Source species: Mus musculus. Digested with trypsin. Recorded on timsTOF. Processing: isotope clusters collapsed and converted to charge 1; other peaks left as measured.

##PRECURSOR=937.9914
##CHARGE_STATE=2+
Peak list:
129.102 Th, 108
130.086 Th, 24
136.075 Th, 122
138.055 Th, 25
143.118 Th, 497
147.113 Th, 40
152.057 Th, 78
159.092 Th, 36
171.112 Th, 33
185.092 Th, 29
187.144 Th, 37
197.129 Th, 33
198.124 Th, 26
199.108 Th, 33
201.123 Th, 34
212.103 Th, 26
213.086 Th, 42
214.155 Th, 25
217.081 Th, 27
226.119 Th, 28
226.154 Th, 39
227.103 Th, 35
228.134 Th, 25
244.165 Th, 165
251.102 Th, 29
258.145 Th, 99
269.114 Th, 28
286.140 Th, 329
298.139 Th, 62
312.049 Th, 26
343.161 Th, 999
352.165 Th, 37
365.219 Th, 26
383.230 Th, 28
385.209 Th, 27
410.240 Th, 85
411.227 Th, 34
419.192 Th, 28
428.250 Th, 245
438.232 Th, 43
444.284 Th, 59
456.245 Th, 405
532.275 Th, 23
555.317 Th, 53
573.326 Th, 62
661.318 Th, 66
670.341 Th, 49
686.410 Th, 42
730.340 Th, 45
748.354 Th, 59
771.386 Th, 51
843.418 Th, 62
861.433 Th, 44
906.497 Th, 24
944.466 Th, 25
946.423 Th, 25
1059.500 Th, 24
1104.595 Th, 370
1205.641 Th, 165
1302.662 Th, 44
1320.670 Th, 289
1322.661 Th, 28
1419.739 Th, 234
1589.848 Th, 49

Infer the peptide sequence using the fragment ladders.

The precursor at m/z 937.9914 with charge 2+ has a neutral mass of 1873.968 Da.

y ions read from the C-terminal end; the starting point is water plus a proton (19.018):
y1 147.113: +128.095 = K
y2 244.165: +97.052 = P
y4 444.284: +200.119 = a mass that would fit L/I + S, or T + V
y5 573.326: +129.042 = E
y6 686.410: +113.084 = L/I
y8 906.497: +220.087 = a mass that would fit G + Y
y10 1104.595: +198.098 = a mass that would fit P + T
y11 1205.641: +101.046 = T
y12 1320.670: +115.029 = D
y13 1419.739: +99.069 = V
y15 1589.848: +170.109 = a mass that would fit A + V, or G + L/I
Going from the last y ion to the whole peptide (MH+): 285.13 = a mass that would fit E + R

Start at 1.007 (a proton) and follow the b series from the N-terminus:
b1 171.112: +170.105 = L/I with the terminal +57.02
b2 286.140: +115.028 = D
b3 343.161: +57.021 = G
b4 456.245: +113.084 = L/I
b5 555.317: +99.072 = V
b6 670.341: +115.024 = D
b7 771.386: +101.045 = T
b(n) 1302.662: +531.276 = a gap, not read here

The steps fix (cam)-LDGLVDT[198.098][220.087]LE[200.119]PK, where a mass stands for residues that they leave open. I and L are not distinguished.

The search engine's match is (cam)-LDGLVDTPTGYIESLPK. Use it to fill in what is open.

Gap 198.098 -> PT (198.100)
Gap 220.087 -> GY (220.085)
Gap 200.119 -> SL (200.116)
The peptide's calculated mass is 1873.967 Da.

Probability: 85%
Peak identities:
y1-18: 129.102
y1-17: 130.086
imm(Y): 136.075
a1: 143.118
y1: 147.113
b1: 171.112
int(TP): 199.108
int(SL): 201.123
int(DT): 217.081
y2-18: 226.154
y2: 244.165
a2: 258.145
b2: 286.140
b3: 343.161
int(DGLV): 385.209
int(PTGY): 419.192
a4: 428.250
b4-18: 438.232
y4: 444.284
b4: 456.245
int(PTGYI): 532.275
b5: 555.317
y5: 573.326
int(PTGYIE): 661.318
b6: 670.341
y6: 686.410
b7: 771.386
y8: 906.497
y10: 1104.595
y11: 1205.641
b12: 1302.662
y12: 1320.670
y13: 1419.739
y15: 1589.848